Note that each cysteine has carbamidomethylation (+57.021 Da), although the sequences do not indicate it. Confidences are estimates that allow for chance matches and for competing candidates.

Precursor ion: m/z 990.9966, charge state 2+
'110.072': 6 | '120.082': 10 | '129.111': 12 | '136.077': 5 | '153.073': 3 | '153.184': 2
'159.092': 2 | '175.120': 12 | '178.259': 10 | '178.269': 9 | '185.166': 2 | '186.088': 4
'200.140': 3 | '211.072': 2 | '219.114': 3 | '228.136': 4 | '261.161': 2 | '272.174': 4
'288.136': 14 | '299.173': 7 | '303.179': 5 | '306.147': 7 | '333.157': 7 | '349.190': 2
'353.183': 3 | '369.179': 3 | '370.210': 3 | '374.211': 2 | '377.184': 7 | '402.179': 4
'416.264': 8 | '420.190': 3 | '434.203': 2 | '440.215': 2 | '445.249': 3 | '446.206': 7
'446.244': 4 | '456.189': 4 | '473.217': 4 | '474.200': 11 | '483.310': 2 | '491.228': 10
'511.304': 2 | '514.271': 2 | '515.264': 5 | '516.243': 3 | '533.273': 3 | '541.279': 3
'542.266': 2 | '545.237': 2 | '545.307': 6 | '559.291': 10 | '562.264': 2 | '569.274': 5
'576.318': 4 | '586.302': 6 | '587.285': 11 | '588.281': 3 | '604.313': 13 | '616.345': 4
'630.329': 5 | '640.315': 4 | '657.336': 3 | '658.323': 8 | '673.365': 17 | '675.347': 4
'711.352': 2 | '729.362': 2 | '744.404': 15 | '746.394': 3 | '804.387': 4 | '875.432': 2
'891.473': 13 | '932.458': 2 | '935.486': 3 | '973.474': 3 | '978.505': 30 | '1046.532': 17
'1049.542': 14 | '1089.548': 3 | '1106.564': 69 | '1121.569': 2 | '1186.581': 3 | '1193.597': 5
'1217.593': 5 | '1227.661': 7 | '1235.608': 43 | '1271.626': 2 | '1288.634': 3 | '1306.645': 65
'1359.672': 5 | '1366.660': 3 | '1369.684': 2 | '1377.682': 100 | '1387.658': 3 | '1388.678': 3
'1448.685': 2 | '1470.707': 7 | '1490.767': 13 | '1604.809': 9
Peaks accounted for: y_1 (175.12); y_2 (303.18); y_3 (416.26); y_4 (545.31); y_5 (616.35); y_6 (673.37); y_7 (744.40); y_8 (891.47); y_9 (978.51); y_10 (1049.54); y_11 (1106.56); y_12 (1235.61); y_13 (1306.65); y_14 (1377.68); y_15 (1490.77); y_16 (1604.81); b_3 (306.15); b_4 (377.18); b_5 (491.23); b_6 (604.31); b_7 (675.35); b_8 (746.39); b_9 (875.43); b_10 (932.46); y_12-H2O (1217.59); y_13-H2O (1288.63); y_14-H2O (1359.67); b_3-H2O (288.14); b_5-H2O (473.22); b_5-NH3 (474.20); b_6-H2O (586.30); b_6-NH3 (587.29); b_7-H2O (657.34); b_7-NH3 (658.32); b_8-NH3 (729.36); a_4 (349.19); a_6 (576.32); internal AN (186.09); internal NI-CO (200.14); internal FA (219.11); internal NI (228.14); internal ANI (299.17); internal FAN (333.16); internal ANIA (370.21); internal SFAN (420.19); internal FANI (446.24); imm F (120.08)
Putative IDs:
  ASFANIAAEGASFAGAELQR, probability 99%
PTMs: none
Elemental formula: C86H133N25O29
Calculated monoisotopic mass: 1979.9701 Da
Error: +4.3 ppm
Intensity explained: 74%
Bond coverage: 17 of 19
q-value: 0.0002
Source protein: Hypothetical conserved protein (RHE_CH01236, Q2KAU5)
Residues: 106-125

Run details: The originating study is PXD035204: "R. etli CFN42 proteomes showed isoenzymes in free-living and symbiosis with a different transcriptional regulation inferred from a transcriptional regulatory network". Taxon: Rhizobium etli CFN 42. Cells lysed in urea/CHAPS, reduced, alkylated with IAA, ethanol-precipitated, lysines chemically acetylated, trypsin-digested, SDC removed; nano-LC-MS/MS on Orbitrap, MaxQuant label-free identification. The sample: strain: CFN42; material: bacteroids from root nodules; setting: symbiosis with Phaseolus vulgaris; time: 18 days post-inoculation. Protease for the digest: trypsin. Tandem mass spectra were obtained on LTQ by means of HCD fragmentation.